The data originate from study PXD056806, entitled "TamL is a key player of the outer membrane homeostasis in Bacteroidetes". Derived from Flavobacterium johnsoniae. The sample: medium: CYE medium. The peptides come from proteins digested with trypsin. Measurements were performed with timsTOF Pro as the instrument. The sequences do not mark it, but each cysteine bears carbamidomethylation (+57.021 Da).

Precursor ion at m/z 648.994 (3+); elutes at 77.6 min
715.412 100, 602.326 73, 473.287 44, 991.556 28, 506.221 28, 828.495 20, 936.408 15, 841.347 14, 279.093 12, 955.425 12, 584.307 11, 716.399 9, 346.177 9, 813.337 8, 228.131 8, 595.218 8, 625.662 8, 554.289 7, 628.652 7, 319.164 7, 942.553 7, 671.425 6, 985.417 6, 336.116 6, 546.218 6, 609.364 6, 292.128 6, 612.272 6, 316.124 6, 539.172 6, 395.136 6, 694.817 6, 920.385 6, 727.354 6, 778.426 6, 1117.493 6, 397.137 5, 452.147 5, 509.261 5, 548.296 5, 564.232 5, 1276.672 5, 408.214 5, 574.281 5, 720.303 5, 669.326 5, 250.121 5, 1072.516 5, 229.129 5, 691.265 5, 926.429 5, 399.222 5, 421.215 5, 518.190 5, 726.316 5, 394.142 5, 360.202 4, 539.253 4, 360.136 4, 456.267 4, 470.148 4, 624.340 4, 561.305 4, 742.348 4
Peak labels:
* 228.131 = b2
* 229.129 = y2-17
* 360.202 = y3
* 473.287 = y4
* 506.221 = b4
* 584.307 = y5-18
* 602.326 = y5
* 715.412 = y6
* 813.337 = a7
* 828.495 = y7
* 841.347 = b7
* 936.408 = b8-18
* 991.556 = y8
* 1117.493 = b9
* 1276.672 = y11
Ranking:
1. LNYDYN(deam)GIYLLELNAR | strong
Modifications: deamidation on N6
Formula: C89H133N21O28
Calculated monoisotopic mass: 1943.9629 Da
Matched intensity: 56%
Bonds covered: 10 of 15
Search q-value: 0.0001
Precursor neutral mass: 1943.960 Da
Order not fixed by the main ion series: L1-N2, Y3-D4, N6-G7, N14-R16